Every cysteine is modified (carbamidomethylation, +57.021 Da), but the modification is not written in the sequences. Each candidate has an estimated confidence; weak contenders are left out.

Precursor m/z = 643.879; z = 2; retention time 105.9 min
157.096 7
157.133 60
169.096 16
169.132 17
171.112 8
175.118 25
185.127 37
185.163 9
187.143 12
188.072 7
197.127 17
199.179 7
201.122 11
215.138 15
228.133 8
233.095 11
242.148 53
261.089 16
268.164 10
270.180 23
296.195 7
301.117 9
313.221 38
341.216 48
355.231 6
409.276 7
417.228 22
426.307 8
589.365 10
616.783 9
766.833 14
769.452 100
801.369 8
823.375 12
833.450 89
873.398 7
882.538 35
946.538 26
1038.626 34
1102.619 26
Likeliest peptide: ALGVLPM(+15.99)LTISR (confident)
Modifications: oxidation on M7 | Calculated monoisotopic mass: 1285.7428 Da | Intensity explained: 79% | Cleavages seen: 6 of 11 | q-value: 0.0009 | Stretches of unproven order: A1-L2, P6-M7, L8-S11
Annotated peaks: y7-64 (769.452); y7 (833.450); a2 (157.133); b3 (242.148); b4 (341.216); a4 (313.221); b2 (185.127); y8-64 (882.538); y10-64 (1038.626); y8 (946.538); y10 (1102.619); y1 (175.118); int. LGV (270.180); y7^2 (417.228); int. LT-18 (197.127); int. LT (215.138); int. LT-28 (187.143); int. IS (201.122); y5 (589.365); int. LG (171.112); int. GV (157.096)

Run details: Proteolysis was carried out with trypsin. The instrument was Q Exactive.